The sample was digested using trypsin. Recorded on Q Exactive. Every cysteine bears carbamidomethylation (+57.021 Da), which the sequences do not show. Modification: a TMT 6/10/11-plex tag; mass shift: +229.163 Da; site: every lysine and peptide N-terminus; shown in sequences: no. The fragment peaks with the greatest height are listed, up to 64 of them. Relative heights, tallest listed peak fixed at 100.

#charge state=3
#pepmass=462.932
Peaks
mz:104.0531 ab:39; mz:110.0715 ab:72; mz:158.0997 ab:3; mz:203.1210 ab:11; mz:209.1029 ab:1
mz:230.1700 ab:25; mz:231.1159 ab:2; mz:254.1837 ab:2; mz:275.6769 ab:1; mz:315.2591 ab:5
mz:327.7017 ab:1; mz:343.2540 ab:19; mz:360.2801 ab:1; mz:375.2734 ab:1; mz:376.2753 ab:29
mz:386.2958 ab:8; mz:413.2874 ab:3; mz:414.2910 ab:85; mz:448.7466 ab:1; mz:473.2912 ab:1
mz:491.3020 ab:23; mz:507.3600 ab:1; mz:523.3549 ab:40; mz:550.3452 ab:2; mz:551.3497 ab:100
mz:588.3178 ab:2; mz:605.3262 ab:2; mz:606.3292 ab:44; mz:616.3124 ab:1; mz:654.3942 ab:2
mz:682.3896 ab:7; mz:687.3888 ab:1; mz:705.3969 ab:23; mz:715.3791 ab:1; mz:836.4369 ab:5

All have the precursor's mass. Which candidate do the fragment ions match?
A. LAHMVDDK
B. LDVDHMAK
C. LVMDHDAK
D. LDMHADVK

A, namely LAHMVDDK. The b and y ions that match come to 10 for A, 2 for B, 2 for C and 2 for D.

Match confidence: 99%
Labelled peaks:
376.2753 y1 +K
491.3020 y2 +D
606.3292 y3 +D
705.3969 y4 +V
836.4369 y5 +M
343.2540 b1 +L
414.2910 b2 +A
551.3497 b3 +H
682.3896 b4 +M
448.7466 b6^2 +VD
473.2912 y2-H2O
588.3178 y3-H2O
687.3888 y4-H2O
315.2591 a1
386.2958 a2
523.3549 a3
654.3942 a4
203.1210 internal-MV-CO
209.1029 internal-AH
231.1159 internal-MV
104.0531 imm M
110.0715 imm H
230.1700 tag ion